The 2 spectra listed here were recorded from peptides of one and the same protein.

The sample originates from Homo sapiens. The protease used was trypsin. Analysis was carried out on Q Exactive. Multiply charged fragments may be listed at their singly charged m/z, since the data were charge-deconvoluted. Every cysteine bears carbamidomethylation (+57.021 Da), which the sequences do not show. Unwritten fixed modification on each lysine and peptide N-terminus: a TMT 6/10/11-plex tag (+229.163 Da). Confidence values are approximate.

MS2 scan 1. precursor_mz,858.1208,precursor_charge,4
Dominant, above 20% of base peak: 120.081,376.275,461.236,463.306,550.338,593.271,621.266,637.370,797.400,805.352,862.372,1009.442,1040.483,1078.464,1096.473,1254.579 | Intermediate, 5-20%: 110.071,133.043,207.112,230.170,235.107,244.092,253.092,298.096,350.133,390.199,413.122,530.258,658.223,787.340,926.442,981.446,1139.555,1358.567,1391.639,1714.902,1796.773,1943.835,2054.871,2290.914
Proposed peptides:
1) CACPSGFSFDQFSSACHDVNECSSSK [high, 99%]
Fragment matches: 621.266: b3+, 862.372: b6+, 120.081: Imm-F, 550.338: y3+, 463.306: y2+, 637.370: y4+, 797.400: y5+, 1040.483: y7+, 805.352: b5+, 1009.442: b7+, 461.236: b2+, 376.275: y1+, 1254.579: y9+, 593.271: a3+, 1078.464: b8-H2O+, 1096.473: b8+, 981.446: a7+, 230.170: whole tag, 390.199: b1+, 207.112: internal-FS-CO, 1139.555: y8+, 235.107: internal-FS, 1358.567: b10+, 244.092: internal-DQ, 1391.639: y10+, 926.442: y6+, 110.071: Imm-H, 2290.914: b18+, 2054.871: y16-NH3+, 298.096: internal-CH, 1943.835: y15+, 413.122: internal-CHD, 133.043: Imm-C(cam), 350.133: internal-SFD, 1796.773: y14+, 787.340: b5-H2O+, 253.092: internal-HD

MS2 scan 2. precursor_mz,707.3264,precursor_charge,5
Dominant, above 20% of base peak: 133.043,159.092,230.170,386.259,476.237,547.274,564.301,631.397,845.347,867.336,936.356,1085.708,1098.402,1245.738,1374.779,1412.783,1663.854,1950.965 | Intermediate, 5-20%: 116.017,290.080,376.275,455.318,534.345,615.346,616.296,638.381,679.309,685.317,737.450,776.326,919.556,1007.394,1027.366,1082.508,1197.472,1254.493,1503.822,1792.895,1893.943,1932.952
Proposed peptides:
1) MDACCCAVGAAWGTECEECPKPGTK [high, 99%]
Fragment matches: 1085.708: y6+, 631.397: y4+, 1245.738: y7+, 547.274: b3+, 1098.402: b7+, 1950.965: y13+, 1663.854: y10+, 133.043: Imm-C(cam), 476.237: b2+, 1374.779: y8+, 230.170: whole tag, 159.092: Imm-W, 867.336: b5+, 1503.822: y9+, 1027.366: b6+, 1792.895: y11+, 1932.952: y13-H2O+, 1893.943: y12+, 534.345: y3+, 1197.472: b8+, 455.318: internal-PK, 615.346: internal-CPK, 376.275: y1+, 1254.493: b9+, 290.080: internal-EC

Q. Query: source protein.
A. Fibrillin-2 (FBN2, P35556).